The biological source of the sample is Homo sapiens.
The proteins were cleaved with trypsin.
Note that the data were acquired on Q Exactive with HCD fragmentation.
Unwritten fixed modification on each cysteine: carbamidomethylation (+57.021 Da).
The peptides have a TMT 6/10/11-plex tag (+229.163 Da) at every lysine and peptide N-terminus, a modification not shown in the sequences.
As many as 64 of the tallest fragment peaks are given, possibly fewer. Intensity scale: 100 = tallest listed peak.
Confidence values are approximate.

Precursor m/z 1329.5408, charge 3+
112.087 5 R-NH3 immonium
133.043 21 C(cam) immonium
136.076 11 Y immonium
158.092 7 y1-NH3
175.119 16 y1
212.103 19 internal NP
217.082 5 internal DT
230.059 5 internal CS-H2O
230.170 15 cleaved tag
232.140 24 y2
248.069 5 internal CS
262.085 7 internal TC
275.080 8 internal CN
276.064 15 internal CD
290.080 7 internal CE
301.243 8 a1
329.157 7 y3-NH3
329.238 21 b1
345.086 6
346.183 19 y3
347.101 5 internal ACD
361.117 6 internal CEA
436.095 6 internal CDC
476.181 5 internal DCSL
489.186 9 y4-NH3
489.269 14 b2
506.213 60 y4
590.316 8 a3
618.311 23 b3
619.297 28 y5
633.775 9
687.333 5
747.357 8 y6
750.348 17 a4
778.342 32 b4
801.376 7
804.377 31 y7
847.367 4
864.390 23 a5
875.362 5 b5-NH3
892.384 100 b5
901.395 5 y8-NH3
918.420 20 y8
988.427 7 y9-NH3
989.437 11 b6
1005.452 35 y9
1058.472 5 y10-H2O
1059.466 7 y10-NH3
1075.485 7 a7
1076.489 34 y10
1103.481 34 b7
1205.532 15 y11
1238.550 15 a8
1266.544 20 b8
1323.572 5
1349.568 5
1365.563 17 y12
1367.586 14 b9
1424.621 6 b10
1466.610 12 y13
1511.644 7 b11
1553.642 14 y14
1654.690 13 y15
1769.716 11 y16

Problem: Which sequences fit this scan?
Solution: VCECNPNYTGSACDCSLDTSTCEASNGQICNGR [very high]

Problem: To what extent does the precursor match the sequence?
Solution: A theoretical m/z of 1329.5374 puts the error at +2.6 ppm.

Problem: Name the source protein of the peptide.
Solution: Integrin beta-1 (ITGB1, P05556), residues 578 to 610.